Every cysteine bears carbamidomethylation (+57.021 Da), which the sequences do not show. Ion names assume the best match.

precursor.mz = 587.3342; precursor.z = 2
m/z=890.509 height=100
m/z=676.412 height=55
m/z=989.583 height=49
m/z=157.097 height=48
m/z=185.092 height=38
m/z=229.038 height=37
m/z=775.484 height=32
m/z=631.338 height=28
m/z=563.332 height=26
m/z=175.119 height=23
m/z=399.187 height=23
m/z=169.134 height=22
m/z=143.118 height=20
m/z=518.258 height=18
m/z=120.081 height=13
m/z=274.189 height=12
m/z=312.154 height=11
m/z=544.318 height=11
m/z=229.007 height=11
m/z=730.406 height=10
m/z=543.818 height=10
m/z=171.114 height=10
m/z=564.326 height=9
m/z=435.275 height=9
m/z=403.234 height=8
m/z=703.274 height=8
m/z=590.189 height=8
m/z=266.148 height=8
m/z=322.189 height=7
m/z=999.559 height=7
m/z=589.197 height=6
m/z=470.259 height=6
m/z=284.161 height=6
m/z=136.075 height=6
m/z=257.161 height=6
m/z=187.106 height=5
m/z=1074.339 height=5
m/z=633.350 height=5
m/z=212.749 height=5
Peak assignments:
- y1, 175.119
- y2, 322.189
- y3, 435.275
- y4, 563.332
- y5, 676.412
- y6, 775.484
- y7, 890.509
- y8, 989.583
- y9(2+), 543.818
- b2, 185.092
- b3, 284.161
- b4, 399.187
- b9, 999.559
- b3-H2O, 266.148
- a2, 157.097
- int. PVD, 312.154
- immonium F, 120.081
- y9(2+) 13C, 544.318
Ranking:
1. SPVDVLQIFR (99%)
Modifications: none | Theoretical neutral mass: 1172.6554 Da | Mass error: -1.3 ppm | Matched intensity: 66% | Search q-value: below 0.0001 | Organism: Homo sapiens | Measured neutral mass: 1172.654 Da | Order not shown by the fragments: none

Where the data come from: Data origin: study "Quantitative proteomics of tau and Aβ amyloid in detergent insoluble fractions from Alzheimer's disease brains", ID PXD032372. organism=Homo sapiens. Experimental condition: material: frontal cortex; clinical group: Alzheimer's disease. Proteolytic enzyme: trypsin. Spectra from Orbitrap Eclipse, fragmentation method HCD.